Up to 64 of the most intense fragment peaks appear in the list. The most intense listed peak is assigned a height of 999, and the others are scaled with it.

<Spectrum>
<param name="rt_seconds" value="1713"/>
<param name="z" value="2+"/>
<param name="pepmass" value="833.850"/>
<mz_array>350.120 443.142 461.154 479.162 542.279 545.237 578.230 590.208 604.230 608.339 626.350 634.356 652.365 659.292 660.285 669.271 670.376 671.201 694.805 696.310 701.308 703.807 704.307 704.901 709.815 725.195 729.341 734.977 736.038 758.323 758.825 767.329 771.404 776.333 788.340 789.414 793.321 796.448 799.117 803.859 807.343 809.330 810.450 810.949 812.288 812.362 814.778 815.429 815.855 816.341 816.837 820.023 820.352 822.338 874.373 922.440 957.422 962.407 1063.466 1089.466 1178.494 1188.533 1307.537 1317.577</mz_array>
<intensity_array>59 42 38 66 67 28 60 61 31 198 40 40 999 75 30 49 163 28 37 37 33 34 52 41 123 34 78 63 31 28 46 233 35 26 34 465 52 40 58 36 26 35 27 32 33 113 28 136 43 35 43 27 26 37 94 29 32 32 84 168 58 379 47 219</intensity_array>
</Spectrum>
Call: MEVEDNRSQVETDD (very strong, 99%)
Mods: none; Molecular formula: C64H103N19O31S; Share of listed intensity explained: 37%; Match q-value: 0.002; Order not shown by the fragments: M1-E2, N6-R7, S8-Q9
Labelled peaks:
  350.120 y3
  461.154 y4-H2O
  479.162 y4
  545.237 b9++
  578.230 y5
  604.230 b5
  659.292 b11++
  694.805 y12-H2O++
  701.308 b12-NH3++
  703.807 y12++
  704.307 y12++ isotope
  709.815 b12++
  758.323 b13-H2O++
  758.825 b13-H2O++ isotope
  767.329 b13++
  793.321 y7
  874.373 b7
  1063.466 y9
  1089.466 b9
  1178.494 y10
  1188.533 b10
  1307.537 y11
  1317.577 b11

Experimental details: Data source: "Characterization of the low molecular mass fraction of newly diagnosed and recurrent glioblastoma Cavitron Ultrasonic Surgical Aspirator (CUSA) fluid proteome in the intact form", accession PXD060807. Sample from Homo sapiens. Conditions of this sample: material: CUSA fluid from tumor core; clinical group: newly diagnosed glioblastoma; extract: <10 kDa filtrate, intact peptides (FASP); pooling: pooled across patients. The spectra come from peptides that were not subjected to protease digestion. The spectra were recorded on LTQ Orbitrap Elite.